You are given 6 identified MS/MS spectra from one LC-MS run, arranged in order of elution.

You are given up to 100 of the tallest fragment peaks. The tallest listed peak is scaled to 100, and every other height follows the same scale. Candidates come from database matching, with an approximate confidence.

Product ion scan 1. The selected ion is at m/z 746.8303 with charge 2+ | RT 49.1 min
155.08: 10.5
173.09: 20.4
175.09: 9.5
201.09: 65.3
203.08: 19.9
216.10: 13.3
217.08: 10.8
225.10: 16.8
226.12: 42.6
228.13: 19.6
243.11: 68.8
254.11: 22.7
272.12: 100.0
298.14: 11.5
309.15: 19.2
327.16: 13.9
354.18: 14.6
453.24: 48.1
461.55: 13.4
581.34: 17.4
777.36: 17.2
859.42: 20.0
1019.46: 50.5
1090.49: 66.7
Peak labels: y2 at 243.11; y4 at 453.24; y5 at 581.34; y7 at 859.42; y8 at 1019.46; y9 at 1090.49; b2 at 201.09; b3 at 272.12; y2-H2O at 225.10; b3-H2O at 254.11; a2 at 173.09; internal-AM-CO at 175.09; internal-AM at 203.08
Shortlist:
#1 EAAMAC(+57.02)YDKPIHS (confidence 99%)

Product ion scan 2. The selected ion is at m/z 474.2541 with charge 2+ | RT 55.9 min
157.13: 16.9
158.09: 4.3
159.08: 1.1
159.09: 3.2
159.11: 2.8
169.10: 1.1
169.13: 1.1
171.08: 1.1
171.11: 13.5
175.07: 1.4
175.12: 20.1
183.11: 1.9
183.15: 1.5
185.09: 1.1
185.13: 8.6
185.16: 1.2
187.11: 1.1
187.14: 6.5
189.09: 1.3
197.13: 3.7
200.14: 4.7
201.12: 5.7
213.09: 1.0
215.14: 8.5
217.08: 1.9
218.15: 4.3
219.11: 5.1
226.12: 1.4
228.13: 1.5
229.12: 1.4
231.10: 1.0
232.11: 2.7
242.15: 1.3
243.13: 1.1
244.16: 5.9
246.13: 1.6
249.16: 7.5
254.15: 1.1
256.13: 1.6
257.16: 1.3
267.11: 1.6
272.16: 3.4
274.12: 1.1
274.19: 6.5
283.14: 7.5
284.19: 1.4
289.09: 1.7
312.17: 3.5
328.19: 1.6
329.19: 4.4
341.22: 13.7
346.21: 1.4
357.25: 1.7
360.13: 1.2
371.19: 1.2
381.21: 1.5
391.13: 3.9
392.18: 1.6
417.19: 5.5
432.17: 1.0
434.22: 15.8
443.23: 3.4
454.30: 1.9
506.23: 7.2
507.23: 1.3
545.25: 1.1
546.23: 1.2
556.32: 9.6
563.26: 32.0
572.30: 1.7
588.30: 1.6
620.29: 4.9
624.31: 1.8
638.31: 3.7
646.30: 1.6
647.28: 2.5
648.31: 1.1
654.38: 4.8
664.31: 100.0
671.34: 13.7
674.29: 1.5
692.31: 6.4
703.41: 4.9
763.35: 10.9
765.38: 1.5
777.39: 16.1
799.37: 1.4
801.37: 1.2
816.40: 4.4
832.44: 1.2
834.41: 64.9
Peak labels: y1 at 175.12; y2 at 274.19; y3 at 434.22; y4 at 563.26; y5 at 664.31; y6 at 777.39; y7 at 834.41; b2 at 171.11; b3 at 284.19; y1-NH3 at 158.09; y2-NH3 at 257.16; y3-NH3 at 417.19; y4-H2O at 545.25; y4-NH3 at 546.23; y5-H2O at 646.30; y5-NH3 at 647.28; y7-H2O at 816.40; internal-IT-CO at 187.14; internal-IT-H2O at 197.13; internal-TE-H2O at 213.09; internal-IT at 215.14; internal-TE at 231.10; internal-GIT-H2O at 254.15; internal-GIT at 272.16; internal-TEC(+57.02) at 391.13
Shortlist:
#1 LGITEC(+57.02)VR (confidence 99%)

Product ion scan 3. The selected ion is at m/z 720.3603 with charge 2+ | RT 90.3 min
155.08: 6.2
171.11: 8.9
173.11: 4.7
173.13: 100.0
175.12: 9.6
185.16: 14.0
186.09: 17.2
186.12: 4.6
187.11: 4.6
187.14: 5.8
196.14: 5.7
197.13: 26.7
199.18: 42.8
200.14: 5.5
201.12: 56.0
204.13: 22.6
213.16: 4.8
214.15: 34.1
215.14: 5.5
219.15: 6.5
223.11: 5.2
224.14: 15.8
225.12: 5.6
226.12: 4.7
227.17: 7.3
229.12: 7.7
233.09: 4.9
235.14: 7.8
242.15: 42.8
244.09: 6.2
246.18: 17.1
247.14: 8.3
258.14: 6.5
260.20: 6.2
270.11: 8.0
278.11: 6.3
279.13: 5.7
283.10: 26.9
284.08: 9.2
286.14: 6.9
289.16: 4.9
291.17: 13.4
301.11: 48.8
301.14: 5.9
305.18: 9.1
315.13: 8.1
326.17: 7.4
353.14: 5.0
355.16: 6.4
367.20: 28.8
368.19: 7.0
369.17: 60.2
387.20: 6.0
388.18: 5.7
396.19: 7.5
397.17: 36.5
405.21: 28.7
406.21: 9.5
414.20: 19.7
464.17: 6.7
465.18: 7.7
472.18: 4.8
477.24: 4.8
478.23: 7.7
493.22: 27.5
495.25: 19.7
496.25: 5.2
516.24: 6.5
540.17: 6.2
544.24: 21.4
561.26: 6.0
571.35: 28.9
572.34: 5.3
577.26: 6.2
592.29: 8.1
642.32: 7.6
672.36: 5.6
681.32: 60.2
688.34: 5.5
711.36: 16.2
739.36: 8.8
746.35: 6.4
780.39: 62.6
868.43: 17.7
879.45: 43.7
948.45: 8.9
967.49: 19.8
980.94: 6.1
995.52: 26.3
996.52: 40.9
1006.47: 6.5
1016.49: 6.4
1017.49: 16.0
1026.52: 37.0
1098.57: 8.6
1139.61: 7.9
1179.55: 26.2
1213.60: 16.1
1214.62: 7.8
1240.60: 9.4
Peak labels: y2 at 204.13; y3 at 367.20; y4 at 495.25; y6 at 681.32; y7 at 780.39; y8 at 879.45; y9 at 1026.52; y10 at 1139.61; b2 at 186.09; b3 at 301.11; b4 at 414.20; b5 at 561.26; y2-H2O at 186.12; y2-NH3 at 187.11; y4-H2O at 477.24; y4-NH3 at 478.23; b3-H2O at 283.10; b3-NH3 at 284.08; b4-H2O at 396.19; b4-NH3 at 397.17; b5-NH3 at 544.24; b6-H2O at 642.32; precursor-H2O 2+ at 711.36; internal-GDI at 286.14; internal-GEQ at 315.13
Shortlist:
#1 QGDIFVVGEQYGK (confidence 99%)

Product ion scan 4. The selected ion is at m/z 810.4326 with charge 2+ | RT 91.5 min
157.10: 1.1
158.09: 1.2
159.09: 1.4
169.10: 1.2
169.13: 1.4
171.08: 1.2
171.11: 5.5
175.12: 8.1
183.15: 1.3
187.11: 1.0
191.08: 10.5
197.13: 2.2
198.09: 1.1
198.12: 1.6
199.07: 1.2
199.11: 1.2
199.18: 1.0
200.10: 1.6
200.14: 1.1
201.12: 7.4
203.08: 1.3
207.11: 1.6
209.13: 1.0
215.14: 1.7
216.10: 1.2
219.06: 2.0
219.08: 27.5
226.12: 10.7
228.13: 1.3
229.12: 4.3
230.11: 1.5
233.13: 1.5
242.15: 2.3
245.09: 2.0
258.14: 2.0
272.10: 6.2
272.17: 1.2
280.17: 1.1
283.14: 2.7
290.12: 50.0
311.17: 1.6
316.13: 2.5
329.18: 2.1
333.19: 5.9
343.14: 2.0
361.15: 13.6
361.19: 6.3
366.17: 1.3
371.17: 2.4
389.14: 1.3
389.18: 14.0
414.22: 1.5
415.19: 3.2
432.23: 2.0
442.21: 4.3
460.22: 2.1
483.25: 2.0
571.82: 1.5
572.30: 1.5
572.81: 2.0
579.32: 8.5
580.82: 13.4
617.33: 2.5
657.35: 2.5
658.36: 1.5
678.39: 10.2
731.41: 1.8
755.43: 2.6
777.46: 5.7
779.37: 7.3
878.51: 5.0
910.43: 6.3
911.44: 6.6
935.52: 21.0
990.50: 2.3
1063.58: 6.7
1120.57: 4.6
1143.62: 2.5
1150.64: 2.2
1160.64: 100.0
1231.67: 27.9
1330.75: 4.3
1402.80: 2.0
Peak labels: y1 at 175.12; y3 at 333.19; y5 at 579.32; y6 at 678.39; y7 at 777.46; y8 at 878.51; y9 at 935.52; y10 at 1063.58; y11 at 1160.64; y11 2+ at 580.82; y12 at 1231.67; y13 at 1330.75; b2 at 219.08; b3 at 290.12; b4 at 389.18; b5 at 460.22; y1-NH3 at 158.09; y11-H2O 2+ at 571.82; y11-NH3 2+ at 572.30; b3-H2O at 272.10; b4-H2O at 371.17; b5-H2O at 442.21; a2 at 191.08; a4 at 361.19; a5 at 432.23; internal-VG at 157.10; internal-AP at 169.10; internal-AV at 171.11; internal-PQ-CO at 198.12; internal-TV at 201.12; internal-MA at 203.08; internal-PQ at 226.12; internal-AVA at 242.15; internal-GTV at 258.14; internal-PQG at 283.14; internal-PQGTV at 483.25
Shortlist:
#1 SMAVAPQGTVVFVGTR (confidence 99%)

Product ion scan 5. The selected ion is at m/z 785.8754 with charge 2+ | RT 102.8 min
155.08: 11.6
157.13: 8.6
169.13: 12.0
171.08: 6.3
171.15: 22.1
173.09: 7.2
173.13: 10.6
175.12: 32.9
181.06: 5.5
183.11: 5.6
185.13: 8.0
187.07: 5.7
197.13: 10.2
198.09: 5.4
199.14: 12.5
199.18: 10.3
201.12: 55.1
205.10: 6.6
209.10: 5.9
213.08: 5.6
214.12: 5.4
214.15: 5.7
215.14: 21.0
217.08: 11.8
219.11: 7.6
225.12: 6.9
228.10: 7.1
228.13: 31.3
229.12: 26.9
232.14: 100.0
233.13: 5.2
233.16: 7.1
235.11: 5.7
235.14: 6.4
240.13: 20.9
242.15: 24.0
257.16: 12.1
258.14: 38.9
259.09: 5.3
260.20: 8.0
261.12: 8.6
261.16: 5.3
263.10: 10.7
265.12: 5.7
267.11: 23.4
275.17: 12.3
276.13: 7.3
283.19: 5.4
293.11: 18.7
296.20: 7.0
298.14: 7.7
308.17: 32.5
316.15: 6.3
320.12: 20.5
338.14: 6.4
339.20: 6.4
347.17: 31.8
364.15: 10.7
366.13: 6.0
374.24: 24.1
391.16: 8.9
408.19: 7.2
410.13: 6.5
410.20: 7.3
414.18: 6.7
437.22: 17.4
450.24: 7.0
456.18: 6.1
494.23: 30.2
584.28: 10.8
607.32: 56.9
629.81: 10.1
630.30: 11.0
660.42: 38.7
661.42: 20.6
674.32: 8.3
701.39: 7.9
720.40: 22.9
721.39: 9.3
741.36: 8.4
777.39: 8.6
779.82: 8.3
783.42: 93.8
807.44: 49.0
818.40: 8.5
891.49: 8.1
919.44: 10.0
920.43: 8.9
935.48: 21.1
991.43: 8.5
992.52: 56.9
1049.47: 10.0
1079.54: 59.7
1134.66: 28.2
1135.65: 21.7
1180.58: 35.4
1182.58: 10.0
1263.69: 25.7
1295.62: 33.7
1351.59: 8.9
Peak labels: y1 at 175.12; y2 at 232.14; y3 at 347.17; y4 at 494.23; y5 at 607.32; y6 at 720.40; y7 at 807.44; y8 at 935.48; y9 at 992.52; y10 at 1079.54; y11 at 1180.58; y12 at 1295.62; b3 at 276.13; b4 at 391.16; y14-H2O 2+ at 741.36; internal-GFD at 320.12; internal-FDT at 364.15
Shortlist:
#1 AGFDTSGQSILFDGR (confidence 99%)

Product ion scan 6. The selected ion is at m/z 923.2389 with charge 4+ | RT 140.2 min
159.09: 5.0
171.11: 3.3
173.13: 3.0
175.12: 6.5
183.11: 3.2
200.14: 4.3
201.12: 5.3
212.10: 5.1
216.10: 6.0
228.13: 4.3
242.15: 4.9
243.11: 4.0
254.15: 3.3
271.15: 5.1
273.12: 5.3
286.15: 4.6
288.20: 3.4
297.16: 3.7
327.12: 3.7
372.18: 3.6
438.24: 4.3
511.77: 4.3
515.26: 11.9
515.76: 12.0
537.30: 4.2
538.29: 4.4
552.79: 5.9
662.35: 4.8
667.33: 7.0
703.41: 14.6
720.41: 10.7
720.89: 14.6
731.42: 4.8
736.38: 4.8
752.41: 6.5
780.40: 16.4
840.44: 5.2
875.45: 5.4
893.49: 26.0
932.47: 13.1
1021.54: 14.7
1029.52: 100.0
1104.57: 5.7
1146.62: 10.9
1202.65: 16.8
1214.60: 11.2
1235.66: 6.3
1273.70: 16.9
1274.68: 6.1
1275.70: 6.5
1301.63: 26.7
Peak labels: y1 at 175.12; y2 at 288.20; y6 at 703.41; y8 at 875.45; y8 2+ at 438.24; y9 at 932.47; y10 at 1029.52; y10 2+ at 515.26; y12 at 1214.60; y13 at 1301.63; b2 at 271.15; b6 at 667.33; b7 at 780.40; b8 at 893.49; b9 at 1021.54; b11 at 1235.66; b10-H2O at 1104.57; b10-H2O 2+ at 552.79; a7 at 752.41; internal-VA at 171.11; internal-LS-CO at 173.13; internal-LS-H2O at 183.11; internal-NI-CO at 200.14; internal-LS at 201.12; internal-PN at 212.10; internal-NT at 216.10; internal-NI at 228.13; internal-LQ at 242.15; internal-SGQ at 273.12; y10 2+ M+1 at 515.76
Shortlist:
#1 NRPNANILQTLSGQVAGLNINTVSGQPGGDSTINLR (confidence 90%)

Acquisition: The digesting enzyme was trypsin. Tandem mass spectra were obtained on Q Exactive.